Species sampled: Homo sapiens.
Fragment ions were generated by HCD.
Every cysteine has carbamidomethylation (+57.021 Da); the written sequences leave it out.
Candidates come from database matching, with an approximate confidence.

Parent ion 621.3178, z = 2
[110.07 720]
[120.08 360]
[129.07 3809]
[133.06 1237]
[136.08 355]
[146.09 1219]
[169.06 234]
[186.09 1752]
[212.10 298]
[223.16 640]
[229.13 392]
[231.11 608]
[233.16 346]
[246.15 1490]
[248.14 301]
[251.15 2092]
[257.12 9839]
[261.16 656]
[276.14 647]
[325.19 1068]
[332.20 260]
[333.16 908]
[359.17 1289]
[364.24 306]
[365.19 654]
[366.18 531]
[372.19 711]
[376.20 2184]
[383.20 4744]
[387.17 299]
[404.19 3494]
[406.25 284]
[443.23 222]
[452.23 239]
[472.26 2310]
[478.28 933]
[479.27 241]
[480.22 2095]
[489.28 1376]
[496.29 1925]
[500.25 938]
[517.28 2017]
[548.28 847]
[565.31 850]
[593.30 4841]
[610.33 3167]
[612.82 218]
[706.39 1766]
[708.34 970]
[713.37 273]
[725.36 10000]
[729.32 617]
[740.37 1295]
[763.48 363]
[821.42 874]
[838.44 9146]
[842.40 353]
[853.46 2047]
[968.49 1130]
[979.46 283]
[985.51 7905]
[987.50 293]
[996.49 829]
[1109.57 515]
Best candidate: AGQFLDNLHIN - confident
PTMs: none; Monoisotopic mass: 1240.6200 Da; Error: +0.8 ppm; Backbone bonds with an ion: 9 of 10; Species: Homo sapiens
Peak labels: 110.07 imm(H) | 120.08 imm(F) | 129.07 b2 | 133.06 y1 | 186.09 int. GQ | 223.16 int. LH-CO | 229.13 a3 | 233.16 int. FL-CO | 246.15 y2 | 248.14 int. QF-CO | 251.15 int. LH | 257.12 b3 | 261.16 int. FL | 276.14 int. QF | 333.16 int. GQF | 364.24 int. LHI | 365.19 y3-H2O | 366.18 y3-NH3 | 376.20 a4 | 383.20 y3 | 387.17 b4-NH3 | 404.19 b4 | 478.28 y4-H2O | 480.22 int. DNLH | 489.28 a5 | 496.29 y4 | 500.25 b5-NH3 | 517.28 b5 | 548.28 y9-H2O++ | 593.30 y5-NH3 | 610.33 y5 | 708.34 y6-NH3 | 725.36 y6 | 729.32 b7-NH3 | 821.42 y7-NH3 | 838.44 y7 | 842.40 b8-NH3 | 968.49 y8-NH3 | 979.46 b9-NH3 | 985.51 y8 | 996.49 b9 | 1109.57 b10